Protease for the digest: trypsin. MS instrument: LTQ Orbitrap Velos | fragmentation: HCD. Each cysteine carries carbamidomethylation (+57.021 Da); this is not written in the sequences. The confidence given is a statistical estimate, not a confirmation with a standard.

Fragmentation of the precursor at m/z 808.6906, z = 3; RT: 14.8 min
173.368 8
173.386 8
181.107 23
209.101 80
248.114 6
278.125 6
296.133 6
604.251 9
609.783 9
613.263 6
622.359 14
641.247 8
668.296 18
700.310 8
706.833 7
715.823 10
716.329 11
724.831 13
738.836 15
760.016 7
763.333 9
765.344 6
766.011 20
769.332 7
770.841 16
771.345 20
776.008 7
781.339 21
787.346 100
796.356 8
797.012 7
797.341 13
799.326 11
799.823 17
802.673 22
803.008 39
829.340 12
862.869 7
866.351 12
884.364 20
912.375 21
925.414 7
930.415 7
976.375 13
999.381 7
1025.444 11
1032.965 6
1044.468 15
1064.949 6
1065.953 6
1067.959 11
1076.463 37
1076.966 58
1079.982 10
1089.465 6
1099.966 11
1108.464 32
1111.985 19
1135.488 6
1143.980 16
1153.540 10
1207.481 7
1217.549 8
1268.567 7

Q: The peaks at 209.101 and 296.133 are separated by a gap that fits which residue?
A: They sit 87.032 apart, and that matches serine (S) (residue mass 87.032).

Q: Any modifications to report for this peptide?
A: Yes. The peptide carries the following: oxidation on M14 and oxidation on M17.

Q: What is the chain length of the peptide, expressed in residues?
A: Length: 20 residues.

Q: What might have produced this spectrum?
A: HASSEEKDHADKLM[Oxidation]EYM[Oxidation]NTR
Confidence: 0.99

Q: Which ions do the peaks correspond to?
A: 181.107 (a2); 209.101 (b2); 278.125 (b3-18); 296.133 (b3); 604.251 (b11(2+)); 641.247 (b6); 668.296 (b12(2+)); 700.310 (y5); 715.823 (b13-18(2+)); 716.329 (b13-17(2+)); 724.831 (b13(2+)); 738.836 (y12-64(2+)); 765.344 (y6-64); 769.332 (b7); 770.841 (y12(2+)); 771.345 (y12(2+)+i); 787.346 (precursor-64(3+)); 802.673 (precursor-18(3+)); 803.008 (precursor-17(3+)); 829.340 (y6); 862.869 (b15(2+)); 866.351 (b8-18); 884.364 (b8); 912.375 (y7-64); 976.375 (y7); 1064.949 (y17(2+)); 1065.953 (b18-18(2+)); 1089.465 (y8); 1099.966 (y18-17(2+)); 1108.464 (y18(2+)); 1111.985 (y19-64(2+)); 1135.488 (y19-17(2+)); 1143.980 (y19(2+)); 1207.481 (b11); 1217.549 (y9)

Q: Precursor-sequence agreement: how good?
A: m/z calculated: 808.6900. Resulting error: +0.7 ppm.